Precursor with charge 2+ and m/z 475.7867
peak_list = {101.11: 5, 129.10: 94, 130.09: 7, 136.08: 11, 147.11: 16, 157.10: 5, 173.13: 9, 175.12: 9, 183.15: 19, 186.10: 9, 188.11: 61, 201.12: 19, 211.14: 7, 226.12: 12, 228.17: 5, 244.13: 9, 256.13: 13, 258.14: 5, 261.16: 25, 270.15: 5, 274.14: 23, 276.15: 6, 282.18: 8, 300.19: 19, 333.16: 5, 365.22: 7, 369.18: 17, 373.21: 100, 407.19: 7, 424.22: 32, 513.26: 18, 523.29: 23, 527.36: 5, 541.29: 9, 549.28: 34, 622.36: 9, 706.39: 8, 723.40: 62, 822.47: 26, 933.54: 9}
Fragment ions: 147.11 is y1 +K | 261.16 is y2 +N | 424.22 is y3 +Y | 523.29 is y4 +V | 622.36 is y5 +V | 723.40 is y6 +T | 822.47 is y7 +V | 228.17 is b2 +KV | 527.36 is b5 +TVV | 129.10 is y1-H2O | 130.09 is y1-NH3 | 244.13 is y2-NH3 | 407.19 is y3-NH3 | 211.14 is b2-NH3 | 101.11 is a1 | 282.18 is VTV-H2O internal | 300.19 is VTV internal | 136.08 is Imm-Y
Proposed sequence: KVTVVYNK (high, 99%)
Modified residues: none; Explained intensity: 48%; Cleavages seen: 7 of 7; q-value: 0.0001; From protein: Isopropylmalate dehydrogenase-like domain-containing protein (g.25618, A0A1B6FWL3); Residues whose order the peaks leave open: none

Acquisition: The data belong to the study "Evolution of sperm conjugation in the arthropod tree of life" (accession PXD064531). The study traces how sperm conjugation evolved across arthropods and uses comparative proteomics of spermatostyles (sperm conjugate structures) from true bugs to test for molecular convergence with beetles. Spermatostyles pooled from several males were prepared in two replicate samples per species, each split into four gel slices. Proteins were proteolysed with trypsin. Measured on Orbitrap Fusion Lumos.